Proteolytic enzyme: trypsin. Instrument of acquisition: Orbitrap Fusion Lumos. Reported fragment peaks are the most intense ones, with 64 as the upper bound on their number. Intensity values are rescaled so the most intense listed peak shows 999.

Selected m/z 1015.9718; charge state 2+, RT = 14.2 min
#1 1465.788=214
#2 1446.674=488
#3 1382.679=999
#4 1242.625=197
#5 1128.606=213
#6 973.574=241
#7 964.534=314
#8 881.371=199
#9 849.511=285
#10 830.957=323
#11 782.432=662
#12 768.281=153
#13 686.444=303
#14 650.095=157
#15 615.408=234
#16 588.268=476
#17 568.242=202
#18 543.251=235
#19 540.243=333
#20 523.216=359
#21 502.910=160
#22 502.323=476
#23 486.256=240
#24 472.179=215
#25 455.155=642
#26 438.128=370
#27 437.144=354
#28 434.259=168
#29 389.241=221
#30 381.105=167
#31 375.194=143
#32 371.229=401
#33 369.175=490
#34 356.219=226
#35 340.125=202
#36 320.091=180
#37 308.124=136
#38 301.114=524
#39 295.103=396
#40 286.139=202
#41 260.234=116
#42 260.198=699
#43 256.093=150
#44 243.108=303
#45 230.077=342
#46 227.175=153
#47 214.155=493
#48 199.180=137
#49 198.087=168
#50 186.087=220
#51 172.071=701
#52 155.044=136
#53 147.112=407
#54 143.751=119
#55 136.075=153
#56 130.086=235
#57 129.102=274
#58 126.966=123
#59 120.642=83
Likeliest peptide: GNANDIGM(ox)DYDYALLELK
Assignment confidence: almost certain, 99%
Chemical formula: C88H135N21O32S | Calculated mass: 2029.9303 Da | Mass error: -0.6 ppm | Matched intensity: 53% | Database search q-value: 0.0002 | Neutral mass: 2029.929 Da
Peak assignments: 1382.68 y12-CH4SO; 172.07 b2; 260.20 y2; 455.16 b5-NH3; 301.11 int(AND); 1446.67 y12; 502.32 y4; 147.11 y1; 371.23 y3-H2O; 964.53 y8; 686.44 y6; 243.11 b3; 849.51 y7; 129.10 y1-H2O; 130.09 y1-NH3; 615.41 y5; 356.22 int(LLE); 389.24 y3; 472.18 b5; 340.13 b4-NH3; 568.24 b6-NH3; 286.14 int(DIG); 1242.63 y10; 320.09 int(GM(ox)D); 136.08 imm. Y; 155.04 b2-NH3